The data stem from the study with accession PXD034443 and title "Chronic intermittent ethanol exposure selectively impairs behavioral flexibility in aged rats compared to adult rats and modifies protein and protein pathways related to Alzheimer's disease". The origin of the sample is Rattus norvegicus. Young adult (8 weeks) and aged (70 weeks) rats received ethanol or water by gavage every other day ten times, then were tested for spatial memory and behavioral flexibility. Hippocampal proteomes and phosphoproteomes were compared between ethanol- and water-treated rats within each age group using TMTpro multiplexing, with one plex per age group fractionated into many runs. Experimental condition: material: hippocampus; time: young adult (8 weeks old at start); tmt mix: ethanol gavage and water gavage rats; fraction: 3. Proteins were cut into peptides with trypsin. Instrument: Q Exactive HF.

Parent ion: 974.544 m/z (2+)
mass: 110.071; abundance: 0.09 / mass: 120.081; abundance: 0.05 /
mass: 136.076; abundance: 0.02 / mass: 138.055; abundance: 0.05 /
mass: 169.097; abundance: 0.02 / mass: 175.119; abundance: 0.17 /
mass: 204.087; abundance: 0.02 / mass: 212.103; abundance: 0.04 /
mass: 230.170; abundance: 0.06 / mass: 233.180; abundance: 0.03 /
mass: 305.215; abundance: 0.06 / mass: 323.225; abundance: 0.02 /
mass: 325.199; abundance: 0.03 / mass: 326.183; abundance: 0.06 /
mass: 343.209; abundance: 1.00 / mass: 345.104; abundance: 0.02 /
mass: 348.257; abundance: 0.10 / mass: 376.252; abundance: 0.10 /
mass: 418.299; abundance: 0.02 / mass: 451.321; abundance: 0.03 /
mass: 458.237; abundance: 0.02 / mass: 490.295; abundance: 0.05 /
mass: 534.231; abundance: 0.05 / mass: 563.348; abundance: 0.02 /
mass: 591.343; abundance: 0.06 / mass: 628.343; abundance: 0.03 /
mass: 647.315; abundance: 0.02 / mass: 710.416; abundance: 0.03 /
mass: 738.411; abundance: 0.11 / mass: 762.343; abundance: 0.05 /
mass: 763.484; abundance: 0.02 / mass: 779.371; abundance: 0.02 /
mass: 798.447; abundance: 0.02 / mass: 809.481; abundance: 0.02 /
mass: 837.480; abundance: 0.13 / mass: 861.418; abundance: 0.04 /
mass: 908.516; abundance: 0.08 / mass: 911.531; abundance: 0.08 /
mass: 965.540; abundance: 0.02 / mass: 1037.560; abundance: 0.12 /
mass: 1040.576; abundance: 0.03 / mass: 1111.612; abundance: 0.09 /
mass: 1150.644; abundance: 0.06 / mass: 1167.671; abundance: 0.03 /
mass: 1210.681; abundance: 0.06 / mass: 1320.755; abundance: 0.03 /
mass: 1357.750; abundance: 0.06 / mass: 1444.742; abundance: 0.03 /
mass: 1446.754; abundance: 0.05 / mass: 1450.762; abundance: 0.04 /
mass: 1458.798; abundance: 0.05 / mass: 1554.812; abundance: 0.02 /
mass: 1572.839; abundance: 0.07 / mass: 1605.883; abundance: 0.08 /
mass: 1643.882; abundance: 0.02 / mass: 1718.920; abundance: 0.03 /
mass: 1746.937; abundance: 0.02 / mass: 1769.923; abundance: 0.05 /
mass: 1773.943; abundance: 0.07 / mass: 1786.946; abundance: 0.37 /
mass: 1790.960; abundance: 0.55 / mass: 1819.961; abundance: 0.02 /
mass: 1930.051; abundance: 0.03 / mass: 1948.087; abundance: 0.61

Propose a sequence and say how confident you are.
{"(+304.21)-ANTFVAELK(+42.01)GLDPAR": "90%"}

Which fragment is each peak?
343.209 is y3 | 1948.087 is parent | 175.119 is y1 | 837.480 is b5 | 1037.560 is b7 | 738.411 is b4 | 376.252 is b1 | 348.257 is a1 | 1111.612 is y10 | 911.531 is y8 | 908.516 is b6 | 1605.883 is b12 | 1572.839 is y14 | 326.183 is y3-NH3 | 1210.681 is y11 | 591.343 is b3 | 1357.750 is y12 | 305.215 is whole tag | 1150.644 is b8 | 1458.798 is y13 | 120.081 is Imm-F | 490.295 is b2 | 710.416 is a4 | 325.199 is y3-H2O | 1320.755 is b9 | 1040.576 is y9 | 628.343 is y6 | 798.447 is y7 | 965.540 is parent-H2O(2+) | 169.097 is internal PA | 563.348 is a3 | 809.481 is a5 | 458.237 is y4